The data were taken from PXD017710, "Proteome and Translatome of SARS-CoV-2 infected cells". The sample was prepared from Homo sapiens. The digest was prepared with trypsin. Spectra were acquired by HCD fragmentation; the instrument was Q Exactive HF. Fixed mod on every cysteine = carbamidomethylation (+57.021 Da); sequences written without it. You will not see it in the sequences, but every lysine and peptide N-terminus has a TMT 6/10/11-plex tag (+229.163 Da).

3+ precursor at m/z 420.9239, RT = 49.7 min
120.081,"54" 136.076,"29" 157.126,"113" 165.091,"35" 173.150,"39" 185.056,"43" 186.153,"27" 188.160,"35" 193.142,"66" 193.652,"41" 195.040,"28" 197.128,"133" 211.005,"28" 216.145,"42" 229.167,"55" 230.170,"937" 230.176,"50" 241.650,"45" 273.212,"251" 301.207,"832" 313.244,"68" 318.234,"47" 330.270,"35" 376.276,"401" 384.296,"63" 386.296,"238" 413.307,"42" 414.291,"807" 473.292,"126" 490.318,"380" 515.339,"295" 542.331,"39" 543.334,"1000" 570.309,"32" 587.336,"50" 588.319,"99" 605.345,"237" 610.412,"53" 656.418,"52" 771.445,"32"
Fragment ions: 230.170 intact tag, 273.212 a1, 301.207 b1, 376.276 y1, 386.296 a2, 414.291 b2, 473.292 y2-NH3, 490.318 y2, 515.339 a3, 543.334 b3, 587.336 y3-H2O, 588.319 y3-NH3, 605.345 y3, 656.418 b4, 771.445 b5
Top candidate: AIEIDNK - 0.99
Chemical formula: C50[13C]8H99N11[15N]2O17
Bond coverage: 6 of 6
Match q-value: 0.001
Protein match: Mitochondrial import receptor subunit TOM70 (TOMM70, O94826)
Protein positions: 537-543
Residues the ladder does not order: none